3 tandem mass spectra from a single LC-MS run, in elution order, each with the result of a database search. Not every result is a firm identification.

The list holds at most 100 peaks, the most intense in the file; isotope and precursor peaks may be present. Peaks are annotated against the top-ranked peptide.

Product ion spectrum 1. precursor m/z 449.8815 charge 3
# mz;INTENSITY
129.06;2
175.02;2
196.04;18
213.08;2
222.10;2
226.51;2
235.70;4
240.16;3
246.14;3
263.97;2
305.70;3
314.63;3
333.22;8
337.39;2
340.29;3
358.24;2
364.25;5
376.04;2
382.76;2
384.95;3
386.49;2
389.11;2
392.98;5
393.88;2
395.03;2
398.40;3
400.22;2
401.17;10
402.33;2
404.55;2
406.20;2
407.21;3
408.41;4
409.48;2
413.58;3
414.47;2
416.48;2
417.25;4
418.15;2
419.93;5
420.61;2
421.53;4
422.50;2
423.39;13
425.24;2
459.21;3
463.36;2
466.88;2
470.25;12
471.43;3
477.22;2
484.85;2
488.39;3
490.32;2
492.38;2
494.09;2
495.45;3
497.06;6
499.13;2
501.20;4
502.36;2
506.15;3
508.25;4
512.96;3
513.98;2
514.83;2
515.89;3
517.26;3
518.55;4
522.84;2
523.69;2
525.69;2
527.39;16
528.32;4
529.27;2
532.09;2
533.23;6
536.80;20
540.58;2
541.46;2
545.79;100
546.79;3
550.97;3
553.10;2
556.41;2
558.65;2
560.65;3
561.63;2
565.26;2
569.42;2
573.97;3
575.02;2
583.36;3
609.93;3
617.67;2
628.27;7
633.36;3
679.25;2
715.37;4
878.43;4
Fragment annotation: 246.14 y_2 +AR | 333.22 y_3 +S | 527.39 y_5 +GH | 628.27 y_6 +T | 715.37 y_7 +S | 545.79 y_10^2 +PDY | 633.36 b_5 | 508.25 b_9^2 | 536.80 y_10-18^2 | 240.16 b_2-18 | 401.17 y_11-18^3 or y_11-17^3 | 470.25 y_4 or b_4 | 528.32 y_5 iso1
Possible peptides: {"(+27.99)-TKPDYSTGHSAR": "70%", "T(+27.99)KPDYSTGHSAR": "15%"}
The doubt is over which residue is modified.
Protein's organism: Mus musculus

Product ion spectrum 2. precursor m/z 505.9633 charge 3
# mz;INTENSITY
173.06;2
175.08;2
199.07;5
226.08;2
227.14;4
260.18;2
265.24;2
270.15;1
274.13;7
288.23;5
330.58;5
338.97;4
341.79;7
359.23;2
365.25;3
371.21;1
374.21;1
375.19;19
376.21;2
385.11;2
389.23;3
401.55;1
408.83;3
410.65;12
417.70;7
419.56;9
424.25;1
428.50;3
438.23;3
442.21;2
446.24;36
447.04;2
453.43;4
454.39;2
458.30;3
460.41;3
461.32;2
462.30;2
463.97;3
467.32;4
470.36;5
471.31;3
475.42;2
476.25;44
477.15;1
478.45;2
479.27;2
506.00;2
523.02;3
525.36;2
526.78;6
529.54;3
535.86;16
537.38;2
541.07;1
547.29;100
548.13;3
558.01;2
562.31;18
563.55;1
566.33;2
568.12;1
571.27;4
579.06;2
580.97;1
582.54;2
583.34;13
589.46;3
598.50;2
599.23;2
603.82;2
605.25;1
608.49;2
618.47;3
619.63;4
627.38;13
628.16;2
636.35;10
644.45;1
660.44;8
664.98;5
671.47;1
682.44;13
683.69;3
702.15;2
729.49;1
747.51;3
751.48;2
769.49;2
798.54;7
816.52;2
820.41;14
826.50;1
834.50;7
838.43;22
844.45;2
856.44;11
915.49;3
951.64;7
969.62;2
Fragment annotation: 288.23 y_2 +LR | 375.19 y_3 +S | 446.24 y_4 +A | 547.29 y_5 +T | 660.44 y_6 +I | 747.51 y_7 +S | 834.50 y_8 +S | 417.70 y_8^2 | 467.32 y_9^2 +V | 227.14 b_2 +LI | 470.36 b_4 +S(+27.99)Q | 583.34 b_5 +I | 682.44 b_6 +V | 769.49 b_7 +S | 856.44 b_8 +S | 969.62 b_9 +I | 535.86 b_10^2 +T | 636.35 y_12-18^2 | 751.48 b_7-18 | 838.43 b_8-18 | 476.25 b_9-18^2 | 562.31 b_11-18^2 | 548.13 y_5 iso1
Possible peptides: {"LIS(+27.99)QIVSSITASLR": "60%", "(+27.99)-LISQIVSSITASLR": "20%"}
The doubt is over which residue is modified.

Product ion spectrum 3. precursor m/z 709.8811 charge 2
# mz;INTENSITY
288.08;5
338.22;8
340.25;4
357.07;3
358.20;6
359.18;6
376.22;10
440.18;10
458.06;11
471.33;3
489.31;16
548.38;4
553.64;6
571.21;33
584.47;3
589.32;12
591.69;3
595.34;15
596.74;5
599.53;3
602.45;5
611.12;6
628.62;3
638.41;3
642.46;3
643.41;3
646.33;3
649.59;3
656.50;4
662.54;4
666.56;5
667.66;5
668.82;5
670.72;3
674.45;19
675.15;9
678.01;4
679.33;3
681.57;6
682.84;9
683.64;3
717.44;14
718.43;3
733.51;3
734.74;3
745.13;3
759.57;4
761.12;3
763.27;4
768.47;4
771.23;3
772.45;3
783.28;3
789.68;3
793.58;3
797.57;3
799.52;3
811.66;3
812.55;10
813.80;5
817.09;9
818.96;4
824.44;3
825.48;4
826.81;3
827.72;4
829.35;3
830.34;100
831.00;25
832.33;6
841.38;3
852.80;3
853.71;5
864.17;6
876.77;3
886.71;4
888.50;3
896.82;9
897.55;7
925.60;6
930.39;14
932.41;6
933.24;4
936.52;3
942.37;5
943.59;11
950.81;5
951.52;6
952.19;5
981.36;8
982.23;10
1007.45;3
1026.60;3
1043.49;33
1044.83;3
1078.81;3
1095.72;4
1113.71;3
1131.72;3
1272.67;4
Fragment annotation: 376.22 y_3 +QTK | 489.31 y_4 +I | 602.45 y_5 +L | 717.44 y_6 +D | 830.34 y_7 +L | 943.59 y_8 +L | 1131.72 y_10 +ST | 288.08 b_2 +(+27.99)-C(+57.02)V | 589.32 b_5 +STL | 930.39 b_8 +LDL | 1043.49 b_9 +I | 1272.67 b_11 +QT | 471.33 y_4-18 | 812.55 y_7-18 | 925.60 y_8-18 | 1026.60 y_9-18 | 1113.71 y_10-18 | 357.07 b_3-18 | 458.06 b_4-18 | 571.21 b_5-18 | 674.45 a_6 | 718.43 y_6 iso1
Possible peptides: {"(+27.99)-C(+57.02)VSTLLDLIQTK": "90%"}
Molecular formula: C61H107N15O21S
Monoisotopic mass: 1417.7487 Da
Backbone bonds with an ion: 8 of 11

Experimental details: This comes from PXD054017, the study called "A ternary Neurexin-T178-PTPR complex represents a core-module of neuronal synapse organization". The study covers Mus musculus and Rattus norvegicus. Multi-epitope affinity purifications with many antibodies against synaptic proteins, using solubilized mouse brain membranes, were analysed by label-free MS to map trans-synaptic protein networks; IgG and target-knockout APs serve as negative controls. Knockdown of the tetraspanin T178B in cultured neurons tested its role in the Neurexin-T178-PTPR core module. Sample details: material: brain membrane fraction; treatment: affinity purification with anti-GBRG2; method: Orbitrap Elite, CID top10. The protein sample was treated with trypsin for digestion. Fragment m/z values are accurate only to about 0.5.